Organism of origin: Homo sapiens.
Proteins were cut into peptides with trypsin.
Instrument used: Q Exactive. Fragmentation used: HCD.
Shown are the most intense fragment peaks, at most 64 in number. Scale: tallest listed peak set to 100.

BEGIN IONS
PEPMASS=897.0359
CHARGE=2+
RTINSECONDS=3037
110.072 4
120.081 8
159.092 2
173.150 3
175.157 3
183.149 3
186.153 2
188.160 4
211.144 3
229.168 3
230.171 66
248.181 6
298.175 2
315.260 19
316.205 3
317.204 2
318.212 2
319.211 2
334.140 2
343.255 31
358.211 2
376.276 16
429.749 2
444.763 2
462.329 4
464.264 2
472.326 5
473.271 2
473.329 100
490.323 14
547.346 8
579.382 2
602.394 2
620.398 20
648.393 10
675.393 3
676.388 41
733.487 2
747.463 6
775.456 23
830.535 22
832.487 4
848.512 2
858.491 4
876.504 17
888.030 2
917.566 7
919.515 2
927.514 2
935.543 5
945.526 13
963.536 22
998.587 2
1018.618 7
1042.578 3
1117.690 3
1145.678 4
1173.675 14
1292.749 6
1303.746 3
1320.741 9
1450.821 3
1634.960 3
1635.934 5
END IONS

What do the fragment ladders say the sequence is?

At charge 2+, a precursor m/z of 897.0359 gives a neutral mass of 1792.057 Da.

y fragments, read from the C-terminus, starting with one water and one proton (19.018):
y1 376.276: +357.258 = K(+229.16)
y2 473.329: +97.053 = P
y3 620.398: +147.069 = F
y4 733.487: +113.089 = L/I
y5 830.535: +97.048 = P
y6 917.566: +87.031 = S
y7 1018.618: +101.052 = T
y8 1117.690: +99.072 = V
y10 1303.746: +186.056 = a gap, perhaps A + D, or E + G
y11 1450.821: +147.075 = F
From the final y ion to the whole peptide (MH+): 342.24 = L/I with the terminal +229.16

b ladder from the N-terminus, baseline proton = 1.007:
b1 343.255: +342.248 = L/I with the terminal +229.16
b2 490.323: +147.068 = F
b3 547.346: +57.023 = G
b4 676.388: +129.042 = E
b5 775.456: +99.068 = V
b6 876.504: +101.048 = T
b7 963.536: +87.032 = S
b9 1173.675: +210.139 = a gap, perhaps L/I + P
b10 1320.741: +147.066 = F
Last b -> MH+ - H2O (whole peptide): 454.31 = a gap, perhaps K(+229.16) + P

(+229.16)-LFGEVTSPLFPK(+229.16), calculated mass 1792.054 Da, is the peptide that was matched. Telling L from I takes more than these masses.

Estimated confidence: firm
Assigned peaks:
473.329,y2
230.171,cleaved tag
676.388,b4
343.255,b1
775.456,b5
830.535,y5
963.536,b7
620.398,y3
315.260,a1
876.504,b6
376.276,y1
490.323,b2
1173.675,b9
945.526,b7-H2O
648.393,a4
1320.741,b10
120.081,immonium F
547.346,b3
917.566,y6
1018.618,y7
747.463,a5
1292.749,a10
935.543,a7
1145.678,a9
462.329,a2
858.491,b6-H2O
211.144,int(PL)
1303.746,y10
1042.578,b8-H2O
1117.690,y8
183.149,int(PL-CO)
1450.821,y11
848.512,a6
733.487,y4
334.140,int(FGE)
888.030,precursor-H2O^2
358.211,int(PLF)
298.175,int(SPL)